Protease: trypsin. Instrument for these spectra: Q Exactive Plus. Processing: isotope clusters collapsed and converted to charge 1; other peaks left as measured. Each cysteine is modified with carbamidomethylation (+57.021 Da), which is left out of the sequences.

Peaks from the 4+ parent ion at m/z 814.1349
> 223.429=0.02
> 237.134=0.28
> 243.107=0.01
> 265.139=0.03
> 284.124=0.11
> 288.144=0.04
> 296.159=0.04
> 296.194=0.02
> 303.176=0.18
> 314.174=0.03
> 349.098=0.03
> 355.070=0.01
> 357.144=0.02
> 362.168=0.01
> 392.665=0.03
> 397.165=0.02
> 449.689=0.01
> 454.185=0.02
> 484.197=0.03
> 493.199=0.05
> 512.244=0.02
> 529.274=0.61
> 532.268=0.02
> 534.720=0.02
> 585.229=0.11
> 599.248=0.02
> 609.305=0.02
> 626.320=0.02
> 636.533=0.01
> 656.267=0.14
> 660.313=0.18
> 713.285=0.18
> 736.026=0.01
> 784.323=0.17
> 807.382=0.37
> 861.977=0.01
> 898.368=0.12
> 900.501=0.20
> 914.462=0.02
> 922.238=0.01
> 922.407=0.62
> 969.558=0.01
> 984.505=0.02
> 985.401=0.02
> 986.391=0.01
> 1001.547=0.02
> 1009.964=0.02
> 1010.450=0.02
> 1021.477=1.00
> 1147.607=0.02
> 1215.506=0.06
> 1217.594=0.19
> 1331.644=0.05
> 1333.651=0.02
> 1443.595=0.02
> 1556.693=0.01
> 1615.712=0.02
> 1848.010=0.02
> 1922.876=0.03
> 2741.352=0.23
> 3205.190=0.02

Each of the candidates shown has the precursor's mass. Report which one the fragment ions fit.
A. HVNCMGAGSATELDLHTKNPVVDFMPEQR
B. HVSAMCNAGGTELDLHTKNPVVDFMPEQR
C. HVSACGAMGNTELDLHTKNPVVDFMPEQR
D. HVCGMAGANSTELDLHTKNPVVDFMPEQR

Best fit: D

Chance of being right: 99%
Peak annotations:
237.134 b2
243.107 int. GAN
265.139 y4 2+
303.176 y2
314.174 int. VVD
349.098 int. CGM
357.144 b7 2+
362.168 int. VDF
392.665 b8 2+
397.165 b3
449.689 b9 2+
454.185 b4
484.197 b10-H2O 2+
493.199 b10 2+
512.244 y4-NH3
529.274 y4
534.720 b11-H2O 2+
585.229 b5
599.248 b12-H2O 2+
609.305 y10 2+
656.267 b6
660.313 y5
713.285 b7
784.323 b8
807.382 y6
898.368 b9
922.407 y7
985.401 b10
1009.964 b19-H2O 2+
1010.450 b19-NH3 2+
1021.477 y8
1215.506 b12
1217.594 y10
1331.644 y11
1443.595 b14
1556.693 b15
1922.876 b18